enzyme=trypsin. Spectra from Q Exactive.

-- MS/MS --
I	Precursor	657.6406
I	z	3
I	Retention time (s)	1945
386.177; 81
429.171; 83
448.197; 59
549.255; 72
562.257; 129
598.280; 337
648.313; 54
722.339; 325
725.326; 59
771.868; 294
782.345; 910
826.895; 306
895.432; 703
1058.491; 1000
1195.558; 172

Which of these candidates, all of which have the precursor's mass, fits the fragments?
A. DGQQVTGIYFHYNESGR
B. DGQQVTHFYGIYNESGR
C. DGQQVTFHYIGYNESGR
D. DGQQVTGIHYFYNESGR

Option C, DGQQVTFHYIGYNESGR. Matched b and y ion counts: 5 for A, 7 for B, 10 for C and 5 for D.

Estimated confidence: confident
Fragment annotation: 429.171 (b4); 448.197 (int. FHY); 562.257 (y5); 598.280 (y10++); 722.339 (y12++); 725.326 (y6); 771.868 (y13++); 782.345 (y7); 826.895 (y14-H2O++); 895.432 (y8); 1058.491 (y9); 1195.558 (y10)